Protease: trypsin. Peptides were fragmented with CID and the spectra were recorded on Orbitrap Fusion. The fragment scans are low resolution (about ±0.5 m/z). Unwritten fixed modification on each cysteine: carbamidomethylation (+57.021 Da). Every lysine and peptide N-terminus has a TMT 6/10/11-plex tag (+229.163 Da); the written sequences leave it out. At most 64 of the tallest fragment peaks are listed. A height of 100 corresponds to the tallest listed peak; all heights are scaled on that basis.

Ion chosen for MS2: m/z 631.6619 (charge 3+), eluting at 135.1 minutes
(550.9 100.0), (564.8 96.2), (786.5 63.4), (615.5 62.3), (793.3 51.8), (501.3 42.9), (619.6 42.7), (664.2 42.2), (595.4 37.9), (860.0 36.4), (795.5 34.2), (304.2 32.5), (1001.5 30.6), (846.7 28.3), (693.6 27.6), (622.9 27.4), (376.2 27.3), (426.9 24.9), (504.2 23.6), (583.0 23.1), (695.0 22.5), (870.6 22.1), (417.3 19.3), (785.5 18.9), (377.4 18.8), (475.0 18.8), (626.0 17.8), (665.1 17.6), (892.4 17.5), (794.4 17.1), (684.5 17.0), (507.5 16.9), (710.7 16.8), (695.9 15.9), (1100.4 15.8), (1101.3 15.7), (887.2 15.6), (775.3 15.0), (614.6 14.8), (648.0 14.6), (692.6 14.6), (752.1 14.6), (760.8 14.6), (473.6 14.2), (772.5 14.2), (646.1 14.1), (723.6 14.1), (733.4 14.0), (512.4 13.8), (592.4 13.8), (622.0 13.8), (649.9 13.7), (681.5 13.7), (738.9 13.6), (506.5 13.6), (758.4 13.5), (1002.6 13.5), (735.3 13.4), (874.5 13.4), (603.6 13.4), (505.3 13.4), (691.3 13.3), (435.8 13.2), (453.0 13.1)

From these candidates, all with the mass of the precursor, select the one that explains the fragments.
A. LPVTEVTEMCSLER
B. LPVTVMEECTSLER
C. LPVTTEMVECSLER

C, that is, LPVTTEMVECSLER.

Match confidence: 0.99
Peaks accounted for:
- y2, 304.2
- y3, 417.3
- b7^2+, 501.3
- y4, 504.2
- y8^2+, 512.4
- b8^2+, 550.9
- b9^2+, 615.5
- y5, 664.2
- y5 isotope, 665.1
- b11^2+, 738.9
- y6-H2O, 775.3
- b12-H2O^2+, 786.5
- y6, 793.3
- y6 isotope, 794.4
- b12^2+, 795.5
- b13^2+, 860.0
- b6, 870.6
- y7, 892.4
- b7, 1001.5
- b7 isotope, 1002.6